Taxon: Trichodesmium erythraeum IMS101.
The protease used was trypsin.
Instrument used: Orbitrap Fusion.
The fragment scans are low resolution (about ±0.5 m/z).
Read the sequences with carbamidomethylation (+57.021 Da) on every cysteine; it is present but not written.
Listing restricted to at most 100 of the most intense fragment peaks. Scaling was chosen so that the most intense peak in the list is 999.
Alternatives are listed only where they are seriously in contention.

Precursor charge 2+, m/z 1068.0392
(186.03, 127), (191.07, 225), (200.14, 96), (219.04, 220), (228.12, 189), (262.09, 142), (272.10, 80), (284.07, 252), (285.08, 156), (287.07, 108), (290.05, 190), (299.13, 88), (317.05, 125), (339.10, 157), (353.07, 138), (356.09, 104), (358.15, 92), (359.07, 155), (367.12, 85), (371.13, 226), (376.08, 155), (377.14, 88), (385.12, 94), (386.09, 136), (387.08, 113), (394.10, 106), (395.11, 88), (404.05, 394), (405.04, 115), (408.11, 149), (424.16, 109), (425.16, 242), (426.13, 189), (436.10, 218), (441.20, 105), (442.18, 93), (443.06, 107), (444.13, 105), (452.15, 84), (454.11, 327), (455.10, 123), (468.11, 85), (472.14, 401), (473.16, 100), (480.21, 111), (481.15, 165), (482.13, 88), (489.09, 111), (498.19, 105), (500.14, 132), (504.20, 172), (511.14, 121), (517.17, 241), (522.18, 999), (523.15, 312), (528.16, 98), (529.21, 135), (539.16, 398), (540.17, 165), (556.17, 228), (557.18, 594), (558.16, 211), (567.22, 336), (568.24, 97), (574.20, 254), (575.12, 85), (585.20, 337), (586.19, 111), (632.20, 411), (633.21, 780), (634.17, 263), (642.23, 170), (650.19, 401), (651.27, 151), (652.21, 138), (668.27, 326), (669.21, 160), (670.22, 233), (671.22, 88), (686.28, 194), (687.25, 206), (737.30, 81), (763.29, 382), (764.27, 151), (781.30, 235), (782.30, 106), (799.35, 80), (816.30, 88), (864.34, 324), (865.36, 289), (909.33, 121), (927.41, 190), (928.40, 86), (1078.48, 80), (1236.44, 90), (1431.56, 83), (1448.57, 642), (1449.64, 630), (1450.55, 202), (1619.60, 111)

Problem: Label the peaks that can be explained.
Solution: 262.09 y2, 425.16 y3, 522.18 y4, 650.19 y5, 763.29 y6, 864.34 y7, 1078.48 y9, 1236.44 y11, 1448.57 y13, 781.30 y14^2, 219.04 b2, 290.05 b3, 404.05 b4, 517.17 b5, 574.20 b6, 687.25 b7, 408.11 y3-NH3, 504.20 y4-H2O, 632.20 y5-H2O, 633.21 y5-NH3, 1431.56 y13-NH3, 272.10 b3-H2O, 386.09 b4-H2O, 500.14 b5-NH3, 556.17 b6-H2O, 557.18 b6-NH3, 670.22 b7-NH3, 191.07 a2, 376.08 a4, 489.09 a5, 405.04 b4 13C, 523.15 y4 13C, 558.16 b6-NH3 13C, 575.12 b6 13C, 634.17 y5-NH3 13C, 651.27 y5 13C, 671.22 b7-NH3 13C, 764.27 y6 13C, 1449.64 y13 13C

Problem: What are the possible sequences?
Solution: SMANIGIPDASTITIQPYDK, secure, 99%

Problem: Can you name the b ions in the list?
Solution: b2, b3, b4, b5, b6 and b7.

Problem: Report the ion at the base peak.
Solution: The ion at m/z 522.18 is y4, corresponding to the last 4 residues (PYDK), charge 1+.